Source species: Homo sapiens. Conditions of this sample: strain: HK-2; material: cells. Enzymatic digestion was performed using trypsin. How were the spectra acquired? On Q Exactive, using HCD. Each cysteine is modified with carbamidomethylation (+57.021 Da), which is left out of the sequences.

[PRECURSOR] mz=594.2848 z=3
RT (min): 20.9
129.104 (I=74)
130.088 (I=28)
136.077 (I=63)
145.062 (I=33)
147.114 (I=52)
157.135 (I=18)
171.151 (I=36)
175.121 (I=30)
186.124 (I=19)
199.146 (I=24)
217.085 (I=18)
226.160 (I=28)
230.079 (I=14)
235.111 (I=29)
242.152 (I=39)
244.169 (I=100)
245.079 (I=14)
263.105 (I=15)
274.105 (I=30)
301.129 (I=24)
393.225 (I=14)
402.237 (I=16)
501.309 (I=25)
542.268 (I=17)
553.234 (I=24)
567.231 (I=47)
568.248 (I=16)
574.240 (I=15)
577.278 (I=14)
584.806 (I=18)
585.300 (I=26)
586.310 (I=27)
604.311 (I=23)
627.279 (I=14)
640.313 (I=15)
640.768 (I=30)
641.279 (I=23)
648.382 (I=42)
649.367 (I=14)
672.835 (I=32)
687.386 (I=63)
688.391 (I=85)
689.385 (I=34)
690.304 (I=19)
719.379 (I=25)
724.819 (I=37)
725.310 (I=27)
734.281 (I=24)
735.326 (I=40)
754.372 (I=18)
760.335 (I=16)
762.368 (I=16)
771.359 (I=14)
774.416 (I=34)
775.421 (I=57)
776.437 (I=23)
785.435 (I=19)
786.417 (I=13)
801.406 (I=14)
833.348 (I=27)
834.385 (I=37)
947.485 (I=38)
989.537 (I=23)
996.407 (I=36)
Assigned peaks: 129.10 y1-H2O, 130.09 y1-NH3, 136.08 immonium Y, 145.06 b2, 147.11 y1, 226.16 y2-H2O, 242.15 y5-H2O++, 244.17 y2, 274.11 b3, 393.23 y7++, 402.24 y4, 501.31 y5, 567.23 b9++, 574.24 b5, 604.31 y10++, 640.77 b10++, 648.38 y6, 672.84 y11++, 690.30 b11++, 724.82 b12-H2O++, 754.37 y12++, 760.34 b13-H2O++, 785.44 y7, 833.35 b7, 996.41 b8
Ranked matches: {"SGEYHCVYHFVSAPK": "99%"}
PTMs: only the fixed ones | Calculated monoisotopic mass: 1779.8039 Da | Precursor error: +16.1 ppm | Bond coverage: 11 of 14 | Protein match: Neuroplastin (NPTN, Q9Y639) | Residues: 213-227 | Cleavage: one end was not made by the enzyme | Order taken from the database: S1-G2, C6-V7, S12-A13